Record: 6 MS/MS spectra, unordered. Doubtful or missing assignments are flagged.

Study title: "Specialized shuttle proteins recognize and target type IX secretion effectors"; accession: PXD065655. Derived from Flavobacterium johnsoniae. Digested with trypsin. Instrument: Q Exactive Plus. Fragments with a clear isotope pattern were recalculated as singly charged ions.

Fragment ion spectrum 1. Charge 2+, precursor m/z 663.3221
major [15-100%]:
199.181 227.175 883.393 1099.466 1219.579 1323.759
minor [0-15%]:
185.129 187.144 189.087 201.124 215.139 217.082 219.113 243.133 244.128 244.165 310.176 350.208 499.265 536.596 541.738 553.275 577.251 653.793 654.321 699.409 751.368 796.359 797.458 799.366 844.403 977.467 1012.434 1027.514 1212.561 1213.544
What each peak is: 189.087 = internal-SE-CO; 199.181 = a2+; 201.124 = internal-LS; 217.082 = internal-SE; 227.175 = b2+; 310.176 = y2+; 553.275 = y4+; 654.321 = p-H2O++; 796.359 = y6+; 883.393 = y7+; 1012.434 = y8+; 1099.466 = y9+; 1212.561 = y10+
Candidate sequences:
1) LLSESQN(deam)GWYK: probable, 95%

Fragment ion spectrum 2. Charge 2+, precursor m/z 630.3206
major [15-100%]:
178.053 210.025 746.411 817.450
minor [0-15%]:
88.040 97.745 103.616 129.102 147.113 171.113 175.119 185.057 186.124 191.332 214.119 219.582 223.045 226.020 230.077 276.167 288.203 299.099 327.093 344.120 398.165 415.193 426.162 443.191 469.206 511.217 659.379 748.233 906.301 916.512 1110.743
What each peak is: 88.040 = imm. D; 171.113 = internal-VA; 175.119 = y1+; 186.124 = internal-NV-CO; 214.119 = internal-NV; 230.077 = b3+; 288.203 = y2+; 327.093 = b4-NH3+; 344.120 = b4+; 415.193 = a5+; 426.162 = b5-NH3+; 443.191 = b5+; 659.379 = y6+; 746.411 = y7+; 817.450 = y8+; 916.512 = y9+
Candidate sequences:
1) GGDNVASNSGILR: secure, 99%

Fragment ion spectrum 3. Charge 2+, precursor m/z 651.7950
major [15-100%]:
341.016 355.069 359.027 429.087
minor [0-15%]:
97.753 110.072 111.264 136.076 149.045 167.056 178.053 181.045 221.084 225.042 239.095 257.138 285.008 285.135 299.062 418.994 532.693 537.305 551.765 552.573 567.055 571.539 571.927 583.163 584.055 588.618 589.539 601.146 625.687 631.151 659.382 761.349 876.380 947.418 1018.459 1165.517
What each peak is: 110.072 = imm. H; 257.138 = a2+; 285.135 = b2+; 761.349 = y6+; 876.380 = y7+; 947.418 = y8+; 1018.459 = y9+; 1165.517 = y10+
Candidate sequences:
1) HFAAN(deam)NQETNR: favoured, 75%
2) other: outside chance, 25%

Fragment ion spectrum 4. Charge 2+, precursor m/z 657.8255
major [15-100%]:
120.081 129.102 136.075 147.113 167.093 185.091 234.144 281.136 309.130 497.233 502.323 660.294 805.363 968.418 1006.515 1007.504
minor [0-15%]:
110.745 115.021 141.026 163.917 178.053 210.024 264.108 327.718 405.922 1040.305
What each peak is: 129.102 = y1-H2O+; 136.075 = imm. Y; 147.113 = y1+; 167.093 = a1+; 234.144 = y2+; 281.136 = a2+; 309.130 = b2+; 497.233 = internal-PGENV; 660.294 = internal-PGENVY; 805.363 = b7+; 968.418 = b8+; 1006.515 = y9+
Candidate sequences:
1) H(cam)NPGENVYISK: uncertain, 40%
2) (cam)-HNPGENVYISK: outside chance, 35%
3) other: outside chance, 25%

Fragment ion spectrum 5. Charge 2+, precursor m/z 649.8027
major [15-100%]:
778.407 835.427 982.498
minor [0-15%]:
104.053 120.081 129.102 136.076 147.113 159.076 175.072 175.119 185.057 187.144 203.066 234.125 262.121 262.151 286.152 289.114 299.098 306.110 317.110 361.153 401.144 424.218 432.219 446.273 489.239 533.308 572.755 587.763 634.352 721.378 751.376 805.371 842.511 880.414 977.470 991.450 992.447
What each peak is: 120.081 = imm. F; 159.076 = internal-SA; 175.072 = a2+; 175.119 = y1+; 185.057 = b2-H2O+; 203.066 = b2+; 234.125 = internal-NF-CO; 262.121 = internal-NF; 262.151 = y2+; 289.114 = a3+; 299.098 = b3-H2O+; 317.110 = b3+; 446.273 = y4+; 533.308 = y5+; 634.352 = y6+; 721.378 = y7+; 778.407 = y8+; 835.427 = y9+; 982.498 = y10+
Candidate sequences:
1) N(deam)SNFGGSTSAISR: probable, 95%

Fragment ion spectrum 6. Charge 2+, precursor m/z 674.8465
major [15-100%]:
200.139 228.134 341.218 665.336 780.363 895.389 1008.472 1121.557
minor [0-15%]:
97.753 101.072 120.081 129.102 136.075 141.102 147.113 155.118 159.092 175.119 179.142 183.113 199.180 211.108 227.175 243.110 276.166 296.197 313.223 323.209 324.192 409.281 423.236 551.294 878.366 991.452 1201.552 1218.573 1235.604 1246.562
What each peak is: 101.072 = imm. Q; 129.102 = y1-H2O+; 136.075 = imm. Y; 147.113 = y1+; 200.139 = a2+; 211.108 = b2-NH3+; 228.134 = b2+; 313.223 = a3+; 323.209 = b3-H2O+; 324.192 = b3-NH3+; 341.218 = b3+; 991.452 = y9-NH3+; 1008.472 = y9+; 1121.557 = y10+; 1218.573 = y11-NH3+; 1235.604 = y11+
Candidate sequences:
1) LNLNAYQQADAK: probable, 85%
2) other: outside chance, 15%